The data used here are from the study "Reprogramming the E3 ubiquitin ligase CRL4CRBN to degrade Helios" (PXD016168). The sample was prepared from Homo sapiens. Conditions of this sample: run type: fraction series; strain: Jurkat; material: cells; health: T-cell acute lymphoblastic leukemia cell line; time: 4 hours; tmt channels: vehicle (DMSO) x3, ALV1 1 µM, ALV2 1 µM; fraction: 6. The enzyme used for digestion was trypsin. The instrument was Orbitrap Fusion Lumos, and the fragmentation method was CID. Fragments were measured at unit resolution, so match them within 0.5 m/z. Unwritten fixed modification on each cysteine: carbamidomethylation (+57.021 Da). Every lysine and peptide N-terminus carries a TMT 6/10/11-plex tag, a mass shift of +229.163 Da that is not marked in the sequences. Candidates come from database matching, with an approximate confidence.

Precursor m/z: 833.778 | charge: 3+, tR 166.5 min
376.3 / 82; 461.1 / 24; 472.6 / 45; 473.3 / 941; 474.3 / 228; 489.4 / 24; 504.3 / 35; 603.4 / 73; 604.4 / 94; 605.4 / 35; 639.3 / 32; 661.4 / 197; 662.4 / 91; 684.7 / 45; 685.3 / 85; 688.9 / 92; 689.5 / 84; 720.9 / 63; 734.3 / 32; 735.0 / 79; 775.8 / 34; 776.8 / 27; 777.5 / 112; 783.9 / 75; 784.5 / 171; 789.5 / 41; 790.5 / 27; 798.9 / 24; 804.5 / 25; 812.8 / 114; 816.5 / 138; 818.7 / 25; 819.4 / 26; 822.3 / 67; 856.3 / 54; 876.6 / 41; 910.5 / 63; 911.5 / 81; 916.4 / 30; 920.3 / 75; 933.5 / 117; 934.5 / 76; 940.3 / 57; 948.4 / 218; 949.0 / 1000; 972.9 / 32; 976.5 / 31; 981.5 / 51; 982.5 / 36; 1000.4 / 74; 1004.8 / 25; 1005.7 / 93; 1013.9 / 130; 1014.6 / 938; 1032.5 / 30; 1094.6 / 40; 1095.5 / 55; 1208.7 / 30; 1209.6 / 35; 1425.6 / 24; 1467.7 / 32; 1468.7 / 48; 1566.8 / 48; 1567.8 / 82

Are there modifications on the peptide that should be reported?
Yes; oxidation on M1.

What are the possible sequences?
M(+15.99)LISGYALNCVVGSQGMPK (99%)

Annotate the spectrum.
376.3 is y1, 473.3 is y2, 474.3 is y2+i, 603.4 is b3, 604.4 is y3, 605.4 is y3+i, 661.4 is y4, 662.4 is y4+i, 685.3 is b10^2, 734.3 is b11^2, 783.9 is b12^2, 789.5 is y5, 790.5 is y5+i, 812.8 is b13^2, 876.6 is y6, 910.5 is b6, 916.4 is y7-NH3, 933.5 is y7, 934.5 is y7+i, 948.4 is b16^2, 981.5 is b7, 982.5 is b7+i, 1005.7 is y17^2, 1013.9 is b17^2, 1032.5 is y8, 1094.6 is b8, 1208.7 is b9, 1467.7 is b11, 1566.8 is b12

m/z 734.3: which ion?
Identity of m/z 734.3: b11^2 - the first 11 residues (MLISGYALNCV), charge 2+.

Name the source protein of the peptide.
T-complex protein 1 subunit alpha (TCP1, P17987), residues 209 to 227.

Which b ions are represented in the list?
b3, b6, b7, b8, b9, b10, b11, b12, b13, b16 and b17.